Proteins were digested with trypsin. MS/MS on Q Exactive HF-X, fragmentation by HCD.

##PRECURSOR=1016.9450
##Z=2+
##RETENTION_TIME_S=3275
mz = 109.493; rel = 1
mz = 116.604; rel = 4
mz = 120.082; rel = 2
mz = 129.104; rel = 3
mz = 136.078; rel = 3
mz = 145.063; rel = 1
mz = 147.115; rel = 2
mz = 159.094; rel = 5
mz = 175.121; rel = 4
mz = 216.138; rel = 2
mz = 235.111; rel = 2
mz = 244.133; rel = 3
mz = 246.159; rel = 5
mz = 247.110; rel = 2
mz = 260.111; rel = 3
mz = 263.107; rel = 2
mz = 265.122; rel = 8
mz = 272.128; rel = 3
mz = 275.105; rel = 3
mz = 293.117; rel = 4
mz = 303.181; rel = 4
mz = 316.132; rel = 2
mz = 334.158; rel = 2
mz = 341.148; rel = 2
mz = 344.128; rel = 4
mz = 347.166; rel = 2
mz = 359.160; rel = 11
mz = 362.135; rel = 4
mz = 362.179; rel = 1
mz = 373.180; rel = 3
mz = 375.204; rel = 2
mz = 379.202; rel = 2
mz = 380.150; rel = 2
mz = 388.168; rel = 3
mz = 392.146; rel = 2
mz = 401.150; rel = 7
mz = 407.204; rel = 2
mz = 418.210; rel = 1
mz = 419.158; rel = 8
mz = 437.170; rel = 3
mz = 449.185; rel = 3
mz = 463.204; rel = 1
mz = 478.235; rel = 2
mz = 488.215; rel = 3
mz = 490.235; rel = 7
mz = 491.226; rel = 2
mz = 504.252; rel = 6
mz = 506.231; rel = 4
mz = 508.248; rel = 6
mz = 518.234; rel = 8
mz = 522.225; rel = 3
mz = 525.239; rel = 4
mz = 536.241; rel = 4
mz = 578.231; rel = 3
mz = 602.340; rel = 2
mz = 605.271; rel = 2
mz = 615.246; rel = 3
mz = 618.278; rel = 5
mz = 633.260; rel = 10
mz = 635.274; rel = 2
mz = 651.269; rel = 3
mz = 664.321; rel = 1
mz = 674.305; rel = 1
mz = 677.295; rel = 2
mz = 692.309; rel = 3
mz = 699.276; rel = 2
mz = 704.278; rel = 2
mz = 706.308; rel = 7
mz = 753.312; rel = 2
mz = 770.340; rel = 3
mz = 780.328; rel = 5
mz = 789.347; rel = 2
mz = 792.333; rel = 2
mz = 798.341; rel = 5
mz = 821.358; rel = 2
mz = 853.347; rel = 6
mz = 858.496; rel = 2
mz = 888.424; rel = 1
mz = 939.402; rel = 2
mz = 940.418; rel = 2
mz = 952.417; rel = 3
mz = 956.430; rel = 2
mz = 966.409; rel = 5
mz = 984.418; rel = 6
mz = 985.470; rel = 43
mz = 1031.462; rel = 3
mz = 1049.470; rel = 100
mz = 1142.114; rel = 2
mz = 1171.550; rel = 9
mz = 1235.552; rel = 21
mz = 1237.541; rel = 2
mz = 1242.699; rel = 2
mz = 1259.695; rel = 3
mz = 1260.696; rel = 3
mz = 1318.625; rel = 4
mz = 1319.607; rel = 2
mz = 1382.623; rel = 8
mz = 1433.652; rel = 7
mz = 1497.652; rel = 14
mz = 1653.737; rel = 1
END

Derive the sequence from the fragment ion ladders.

The precursor at m/z 1016.9450 with charge 2+ has a neutral mass of 2031.875 Da.

y fragments, read from the C-terminus, starting with one water and one proton (19.018):
y1 175.121: +156.103 = R
y2 246.159: +71.038 = A
y3 375.204: +129.045 = E
y4 504.252: +129.048 = E
y6 706.308: +202.056 = a mass that would fit D + S
y7 853.347: +147.039 = M(+15.99)
y8 952.417: +99.070 = V
y9 1049.470: +97.053 = P
y10 1235.552: +186.082 = W
y11 1382.623: +147.071 = F
y12 1497.652: +115.029 = D
y(n) 1653.737: +156.085 = a mass that would fit R, or G + V
Gap between the last y ion and the whole peptide (MH+): 379.15 = residues not identified by this step

b series read N-terminus first; origin at a proton (1.007):
b2 293.117: +292.110 = a mass that would fit E + Y
b3 380.150: +87.033 = S
b4 437.170: +57.020 = G
b5 536.241: +99.071 = V
b6 651.269: +115.028 = D
b7 798.341: +147.072 = F
b8 984.418: +186.077 = W

From these steps alone: [292.110]SGVDFWPVM[+15.9949][202.056]EEAR.

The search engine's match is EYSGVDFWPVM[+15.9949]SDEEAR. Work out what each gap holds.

Gap 292.110 -> EY (292.106)
Gap 202.056 -> SD (202.059)
Whole peptide: calculated 2031.852 Da, measured 2031.875.

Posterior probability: 0.99
Fragment matches: [(120.082, "imm(F)"), (136.078, "imm(Y)"), (145.063, "int. SG"), (159.094, "imm(W)"), (175.121, "y1"), (235.111, "int. DF-CO"), (244.133, "int. SGV"), (246.159, "y2"), (263.107, "int. DF"), (265.122, "a2"), (272.128, "int. GVD"), (275.105, "b2-H2O"), (293.117, "b2"), (334.158, "int. FW"), (359.160, "int. SGVD"), (362.135, "b3-H2O"), (375.204, "y3"), (380.150, "b3"), (419.158, "b4-H2O"), (437.170, "b4"), (449.185, "int. DFW"), (504.252, "y4"), (508.248, "a5"), (518.234, "b5-H2O"), (525.239, "y9²⁺"), (536.241, "b5"), (618.278, "y10²⁺"), (633.260, "b6-H2O"), (651.269, "b6"), (706.308, "y6"), (770.340, "a7"), (780.328, "b7-H2O"), (789.347, "y7-CH4SO"), (798.341, "b7"), (853.347, "y7"), (952.417, "y8"), (956.430, "a8"), (966.409, "b8-H2O"), (984.418, "b8"), (985.470, "y9-CH4SO"), (1031.462, "y9-H2O"), (1049.470, "y9"), (1171.550, "y10-CH4SO"), (1235.552, "y10"), (1318.625, "y11-CH4SO"), (1382.623, "y11"), (1433.652, "y12-CH4SO"), (1497.652, "y12"), (1653.737, "y14")]